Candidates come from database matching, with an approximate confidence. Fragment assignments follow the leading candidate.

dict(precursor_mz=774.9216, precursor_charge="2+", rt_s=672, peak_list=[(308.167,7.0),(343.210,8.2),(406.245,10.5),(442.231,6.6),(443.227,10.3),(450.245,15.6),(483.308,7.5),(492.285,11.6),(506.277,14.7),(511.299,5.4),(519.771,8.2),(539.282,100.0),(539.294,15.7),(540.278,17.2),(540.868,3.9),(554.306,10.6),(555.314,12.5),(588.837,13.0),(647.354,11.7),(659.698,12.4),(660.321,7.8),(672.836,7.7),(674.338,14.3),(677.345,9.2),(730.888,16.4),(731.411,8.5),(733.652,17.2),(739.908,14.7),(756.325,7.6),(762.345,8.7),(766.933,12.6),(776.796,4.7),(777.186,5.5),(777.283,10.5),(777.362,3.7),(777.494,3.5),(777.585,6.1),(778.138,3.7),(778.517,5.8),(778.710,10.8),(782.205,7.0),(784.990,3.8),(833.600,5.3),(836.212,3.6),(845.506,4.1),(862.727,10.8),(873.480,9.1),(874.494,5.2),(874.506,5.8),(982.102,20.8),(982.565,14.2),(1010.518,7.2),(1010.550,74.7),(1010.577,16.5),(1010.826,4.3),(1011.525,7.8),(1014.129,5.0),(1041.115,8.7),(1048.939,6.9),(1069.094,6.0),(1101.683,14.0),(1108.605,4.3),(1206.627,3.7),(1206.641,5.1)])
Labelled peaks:
* 442.231 = y5
* 539.282 = y6
* 519.771 = y11 2+
* 1206.627 = y13
* 343.210 = b3
* 511.299 = b5
* 1010.550 = b10
* 554.306 = b11 2+
Possible identities:
* VSRPAPPPAHPPPSAA (strong, 90%)
Chemical formula: C70H109N21O19
Precursor mass error: +5.0 ppm
Share of listed intensity explained: 30%
Bonds covered: 4 of 15
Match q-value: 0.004
Taxon: Mus musculus
Neutral mass: 1547.829 Da

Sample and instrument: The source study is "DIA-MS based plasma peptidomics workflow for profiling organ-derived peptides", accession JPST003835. This sample is of Mus musculus origin. Sample conditions: material: liver; extract: endogenous peptide extract. No protease digestion was performed before the peptides were measured. These spectra were measured on timsTOF HT.